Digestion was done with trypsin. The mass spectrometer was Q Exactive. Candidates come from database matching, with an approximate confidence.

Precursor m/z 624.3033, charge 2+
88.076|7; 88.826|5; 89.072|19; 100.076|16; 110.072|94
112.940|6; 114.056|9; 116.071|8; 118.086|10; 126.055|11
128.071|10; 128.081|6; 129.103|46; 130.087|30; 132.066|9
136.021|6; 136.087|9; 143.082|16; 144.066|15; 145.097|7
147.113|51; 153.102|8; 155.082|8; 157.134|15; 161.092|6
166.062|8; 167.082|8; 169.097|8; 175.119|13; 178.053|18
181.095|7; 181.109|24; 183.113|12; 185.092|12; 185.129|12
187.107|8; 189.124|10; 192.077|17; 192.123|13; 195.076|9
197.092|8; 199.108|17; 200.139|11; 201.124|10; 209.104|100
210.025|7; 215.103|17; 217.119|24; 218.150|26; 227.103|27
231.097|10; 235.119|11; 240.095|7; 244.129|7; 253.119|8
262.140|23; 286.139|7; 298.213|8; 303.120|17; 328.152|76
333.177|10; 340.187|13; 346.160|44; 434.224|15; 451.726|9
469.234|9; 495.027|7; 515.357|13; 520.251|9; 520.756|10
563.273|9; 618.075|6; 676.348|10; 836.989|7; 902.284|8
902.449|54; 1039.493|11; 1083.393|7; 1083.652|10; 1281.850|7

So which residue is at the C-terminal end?
Lysine (K)

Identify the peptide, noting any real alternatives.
{"AHHPELETADK": "almost certain"}

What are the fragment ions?
y1 +K at 147.113, y2 +D at 262.140, y3 +A at 333.177, y4 +T at 434.224, y5 +E at 563.273, y6 +L at 676.348, y8 +PE at 902.449, y8++ at 451.726, y9 +H at 1039.493, y9++ at 520.251, b2 +AH at 209.104, b3 +H at 346.160, y1-H2O at 129.103, y1-NH3 at 130.087, y2-H2O at 244.129, b3-H2O at 328.152, a2 at 181.109, int(PE-CO) at 199.108, int(PE) at 227.103, int(ET) at 231.097, int(HP) at 235.119, int(PEL) at 340.187, Imm-H at 110.072, y9++ isotope at 520.756

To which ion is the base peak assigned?
For m/z 209.104, the assignment is b2: the first 2 residues (AH), charge 1+.

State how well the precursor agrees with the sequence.
Theory gives m/z 624.3044; the error is then -1.7 ppm.